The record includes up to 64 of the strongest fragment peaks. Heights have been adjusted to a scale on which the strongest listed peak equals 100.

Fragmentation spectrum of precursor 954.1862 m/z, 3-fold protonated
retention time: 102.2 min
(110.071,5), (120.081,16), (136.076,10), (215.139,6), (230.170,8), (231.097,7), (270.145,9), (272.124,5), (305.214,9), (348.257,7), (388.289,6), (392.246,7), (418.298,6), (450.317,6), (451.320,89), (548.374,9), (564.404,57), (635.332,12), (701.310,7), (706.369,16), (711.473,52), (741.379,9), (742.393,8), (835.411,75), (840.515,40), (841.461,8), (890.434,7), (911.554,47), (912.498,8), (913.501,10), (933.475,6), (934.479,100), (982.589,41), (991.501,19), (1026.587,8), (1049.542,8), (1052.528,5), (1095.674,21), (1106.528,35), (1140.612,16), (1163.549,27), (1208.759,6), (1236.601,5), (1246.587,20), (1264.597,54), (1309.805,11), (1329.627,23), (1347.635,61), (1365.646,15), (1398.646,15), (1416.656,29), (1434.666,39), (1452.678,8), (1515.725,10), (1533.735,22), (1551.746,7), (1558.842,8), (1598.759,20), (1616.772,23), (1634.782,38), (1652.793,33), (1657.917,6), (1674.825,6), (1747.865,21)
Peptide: [+304.2071]-SQDAEVGDGTTSVTLLAAEFLK[+304.2071]
Confidence: confident, 99%
Alternative assignments: none found
Mods: a TMTpro tag on the N-terminus and a TMTpro tag on K22; Share of listed intensity explained: 76%; Cleavages seen: 20 of 21; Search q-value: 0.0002
Peak annotations: 120.081 [F immonium], 215.139 [TL internal], 272.124 [VGD internal], 305.214 [whole tag], 392.246 [b1], 451.320 [y1], 564.404 [y2], 635.332 [b3], 706.369 [b4], 711.473 [y3], 835.411 [b5], 840.515 [y4], 911.554 [y5], 934.479 [b6], 982.589 [y6], 991.501 [b7], 1095.674 [y7], 1106.528 [b8], 1163.549 [b9], 1208.759 [y8], 1236.601 [a10], 1246.587 [b10-H2O], 1264.597 [b10], 1309.805 [y9], 1347.635 [b11-H2O], 1365.646 [b11], 1434.666 [b12-H2O], 1452.678 [b12], 1533.735 [b13-H2O], 1551.746 [b13], 1634.782 [b14-H2O], 1652.793 [b14], 1747.865 [b15-H2O]

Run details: The sample is from Rattus norvegicus. Recorded for this sample: material: hippocampus; time: young adult (8 weeks old at start); tmt mix: ethanol gavage and water gavage rats; fraction: 24. The digesting enzyme was trypsin. The instrument was Q Exactive HF.